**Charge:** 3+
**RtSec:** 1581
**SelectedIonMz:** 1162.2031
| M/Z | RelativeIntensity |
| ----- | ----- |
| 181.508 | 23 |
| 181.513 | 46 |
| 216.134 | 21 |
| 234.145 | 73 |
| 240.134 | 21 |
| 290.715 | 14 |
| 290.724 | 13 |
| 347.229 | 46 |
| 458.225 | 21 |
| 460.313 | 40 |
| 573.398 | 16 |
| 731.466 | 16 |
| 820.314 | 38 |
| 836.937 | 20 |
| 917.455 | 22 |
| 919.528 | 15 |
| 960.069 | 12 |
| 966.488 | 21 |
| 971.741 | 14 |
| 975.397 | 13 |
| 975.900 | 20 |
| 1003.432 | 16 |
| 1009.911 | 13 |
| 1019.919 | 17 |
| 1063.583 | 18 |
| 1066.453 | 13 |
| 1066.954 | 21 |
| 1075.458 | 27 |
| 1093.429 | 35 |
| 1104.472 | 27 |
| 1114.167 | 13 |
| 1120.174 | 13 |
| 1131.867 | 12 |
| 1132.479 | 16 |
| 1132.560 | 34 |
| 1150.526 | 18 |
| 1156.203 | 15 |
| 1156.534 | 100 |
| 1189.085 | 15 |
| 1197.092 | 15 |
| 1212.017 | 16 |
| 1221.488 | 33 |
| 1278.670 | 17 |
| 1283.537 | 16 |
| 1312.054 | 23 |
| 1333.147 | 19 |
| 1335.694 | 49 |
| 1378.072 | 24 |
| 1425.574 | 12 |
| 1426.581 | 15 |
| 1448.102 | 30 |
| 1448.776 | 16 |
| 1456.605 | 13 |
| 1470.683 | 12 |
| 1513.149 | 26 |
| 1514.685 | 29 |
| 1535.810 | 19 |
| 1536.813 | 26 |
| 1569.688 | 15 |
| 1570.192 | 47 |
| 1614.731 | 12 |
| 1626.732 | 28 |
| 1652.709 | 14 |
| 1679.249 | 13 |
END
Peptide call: KEAESC[Carbamidomethyl]DC[Carbamidomethyl]LQGFQVC[Carbamidomethyl]HSLGGGTGSGMGTLLISK (prob. 0.99)
Modifications: carbamidomethylation on C6, carbamidomethylation on C8 and carbamidomethylation on C15 | Calculated mass: 3483.5891 Da | Mass error: -0.5 ppm | Share of listed intensity explained: 72% | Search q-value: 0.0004 | Organism: Chlamydomonas reinhardtii | Order not shown by the fragments: K1-E4, C6-D7, C8-L9, G11-F12, G21-T22, G23-S24, G27-T28, S32-K33
Annotated peaks:
234.145  y2
347.229  y3
460.313  y4
573.398  y5
731.466  y7
919.528  y9
1063.583  y11
1278.670  y14
1335.694  y15
1448.776  y16
1535.810  y17
836.937  y18^2
966.488  y20^2
1132.560  y23^2
1333.147  y26^2
1470.683  y28^2
458.225  b4
820.314  b7
1093.429  b9
1221.488  b10
1425.574  b12
1652.709  b14
975.397  b16^2
1075.458  b18^2
1132.479  b20^2
1283.537  b24^2
1312.054  b25^2
1456.605  b28^2
1513.149  b29^2
1569.688  b30^2
216.134  y2-H2O
1570.192  y30-NH3^2
240.134  b2-H2O
1009.911  b17-H2O^2
1066.453  b18-H2O^2
1066.954  b18-NH3^2
1448.102  b28-NH3^2
1156.203  precursor-H2O^3
1156.534  precursor-NH3^3
975.900  b16^2 isotope
1426.581  b12 isotope
1536.813  y17 isotope

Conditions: Biological source: Chlamydomonas reinhardtii. Sample conditions: strain: CC-4422 (dhc1b-3, mt+); genotype: dhc1b-3 temperature-sensitive dynein-2 heavy chain mutant; material: cilia; treatment: 34 °C for 10 hours, in situ DSSO cross-linking; medium: Tris-acetate-phosphate (TAP); extract: DSSO cross-linked peptides, size exclusion chromatography fraction; fraction: SEC A4. Proteins were proteolysed with trypsin. The measurements were made on Orbitrap Eclipse.